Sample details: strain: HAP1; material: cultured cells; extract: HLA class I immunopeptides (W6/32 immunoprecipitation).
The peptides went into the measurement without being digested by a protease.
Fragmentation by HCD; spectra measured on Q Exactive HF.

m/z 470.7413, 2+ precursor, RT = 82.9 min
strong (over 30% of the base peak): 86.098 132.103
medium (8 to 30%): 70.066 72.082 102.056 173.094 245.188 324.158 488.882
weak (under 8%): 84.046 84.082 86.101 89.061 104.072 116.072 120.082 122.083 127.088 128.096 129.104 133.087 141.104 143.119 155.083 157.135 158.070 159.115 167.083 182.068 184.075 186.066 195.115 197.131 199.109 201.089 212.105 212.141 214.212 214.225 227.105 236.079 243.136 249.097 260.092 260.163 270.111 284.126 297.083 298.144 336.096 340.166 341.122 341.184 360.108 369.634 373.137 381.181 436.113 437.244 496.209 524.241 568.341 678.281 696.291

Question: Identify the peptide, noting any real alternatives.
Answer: AEDGPPELL (confidence 98%)

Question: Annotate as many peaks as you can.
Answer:
ion	m/z
immonium P	70.07
immonium E-H2O	84.05
immonium L/I	86.10
immonium E	102.06
internal GP-CO	127.09
y1	132.10
internal GP	155.08
a2	173.09
internal PP	195.12
internal PE-CO	199.11
b2	201.09
internal PE	227.11
internal EL	243.14
y2	245.19
internal DGP	270.11
internal PPE	324.16
b4	373.14
internal GPPE	381.18
internal PPEL	437.24
y5	568.34
b7-H2O	678.28
b7	696.29

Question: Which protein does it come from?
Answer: Histone-binding protein RBBP4 (RBBP4, Q09028), residues 359 to 367; the same sequence is also encoded elsewhere (other genes: 1).